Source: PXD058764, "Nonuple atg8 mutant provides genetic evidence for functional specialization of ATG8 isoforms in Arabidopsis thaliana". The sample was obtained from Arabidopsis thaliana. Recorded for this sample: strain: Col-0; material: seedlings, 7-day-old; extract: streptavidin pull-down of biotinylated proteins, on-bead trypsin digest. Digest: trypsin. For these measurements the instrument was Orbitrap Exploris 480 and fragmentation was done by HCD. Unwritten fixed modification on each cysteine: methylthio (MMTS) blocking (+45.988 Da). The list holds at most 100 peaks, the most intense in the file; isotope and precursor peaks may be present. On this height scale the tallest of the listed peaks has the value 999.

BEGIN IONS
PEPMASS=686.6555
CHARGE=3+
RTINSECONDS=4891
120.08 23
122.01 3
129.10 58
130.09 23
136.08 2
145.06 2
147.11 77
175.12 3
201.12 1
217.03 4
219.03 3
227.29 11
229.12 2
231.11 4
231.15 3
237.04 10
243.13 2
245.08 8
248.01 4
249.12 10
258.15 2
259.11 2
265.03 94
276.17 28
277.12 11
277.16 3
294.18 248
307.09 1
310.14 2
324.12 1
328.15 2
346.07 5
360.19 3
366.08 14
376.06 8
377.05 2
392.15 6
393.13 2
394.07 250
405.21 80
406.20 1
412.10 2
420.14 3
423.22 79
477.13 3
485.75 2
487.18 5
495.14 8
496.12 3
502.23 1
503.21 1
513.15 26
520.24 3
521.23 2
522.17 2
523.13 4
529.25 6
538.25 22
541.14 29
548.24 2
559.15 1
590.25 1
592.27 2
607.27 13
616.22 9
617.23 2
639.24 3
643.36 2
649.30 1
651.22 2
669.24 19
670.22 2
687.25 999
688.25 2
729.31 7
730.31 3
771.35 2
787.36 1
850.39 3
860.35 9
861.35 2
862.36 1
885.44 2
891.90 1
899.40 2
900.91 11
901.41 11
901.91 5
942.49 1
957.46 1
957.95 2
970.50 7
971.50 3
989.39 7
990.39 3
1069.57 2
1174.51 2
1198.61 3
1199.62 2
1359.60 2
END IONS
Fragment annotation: {"175.12": "y1", "324.12": "y2", "487.18": "y3", "616.22": "y4", "729.31": "y5", "860.35": "y6", "989.39": "y7", "850.39": "y13 2+", "900.91": "y14 2+", "957.46": "y15 2+", "145.06": "b2", "258.15": "b3", "643.36": "b6", "970.50": "b9", "485.75": "b9 2+", "1069.57": "b10", "1198.61": "b11", "307.09": "y2-NH3", "891.90": "y14-H2O 2+", "136.08": "Imm-Y", "617.23": "y4 isotope", "730.31": "y5 isotope", "861.35": "y6 isotope", "862.36": "y6 2nd isotope", "901.41": "y14 2+ isotope", "901.91": "y14 2+ 2nd isotope", "957.95": "y15 2+ isotope", "971.50": "b9 isotope", "990.39": "y7 isotope", "1199.62": "b11 isotope"}
Best hit: SGLTQRPTEVEMIEYCR 90%
Modified residues: only the fixed ones
Monoisotopic mass: 2056.9380 Da
Share of listed intensity explained: 5%
Order taken from the database: S1-G2, Q5-R6, P7-E9